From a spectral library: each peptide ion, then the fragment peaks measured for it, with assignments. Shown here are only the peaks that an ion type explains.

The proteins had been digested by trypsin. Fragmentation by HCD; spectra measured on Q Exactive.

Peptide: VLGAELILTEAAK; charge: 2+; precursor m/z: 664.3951
102.06|9% = imm(E),
129.10|10% = y1-H2O,
147.11|10% = y1,
171.11|8% = internal-LG,
185.16|100% = a2,
199.18|25% = internal-LI-CO,
201.12|7% = y2-NH3,
213.16|37% = b2,
227.18|11% = internal-LI,
258.11|8% = internal-GAE,
270.18|23% = b3,
341.22|11% = b4,
371.19|13% = internal-LGAE,
519.28|15% = y5,
632.36|35% = y6,
745.44|30% = y7,
858.53|27% = y8,
987.57|21% = y9,
1058.61|8% = y10,
1115.63|78% = y11
Match probability: 99%

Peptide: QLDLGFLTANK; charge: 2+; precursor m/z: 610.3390
86.10|100% = imm(L/I),
101.07|9% = a1,
120.08|26% = imm(F),
129.10|16% = y1-H2O,
143.12|19% = internal-LG-CO,
147.11|12% = y1,
171.11|9% = internal-LG,
214.15|12% = a2,
261.16|8% = y2,
433.24|8% = y4,
510.26|7% = b5-NH3,
546.32|7% = y5,
601.33|25% = precursor-H2O++,
750.41|21% = y7,
978.52|12% = y9
Match probability: 99%

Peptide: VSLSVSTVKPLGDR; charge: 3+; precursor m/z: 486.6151
159.11|69% = a2,
175.12|100% = y1,
187.11|63% = b2,
282.18|29% = b3-H2O,
536.31|30% = y10++,
557.30|64% = y5,
579.83|88% = y11++,
636.37|67% = y12++,
679.89|76% = y13++,
685.40|42% = y6,
972.55|38% = y9
Match probability: 99%

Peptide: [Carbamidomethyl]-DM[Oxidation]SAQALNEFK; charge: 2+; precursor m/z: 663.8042
101.07|15% = imm(Q),
120.08|46% = imm(F),
129.10|61% = y1-H2O,
145.06|19% = a1,
147.11|28% = y1,
200.14|59% = internal-LN-CO,
228.13|23% = internal-LN,
294.18|41% = y2,
320.09|70% = b2,
389.11|25% = b3-H2O,
407.12|19% = b3,
423.23|17% = y3,
460.15|27% = b4-H2O,
537.27|45% = y4,
650.35|37% = y5,
677.25|16% = b6,
721.39|57% = y6,
832.42|29% = y7-NH3,
849.45|51% = y7,
920.48|47% = y8,
1007.51|100% = y9
Match probability: 85%
Also possible: D[Carbamidomethyl]M[Oxidation]SAQALNEFK [5%]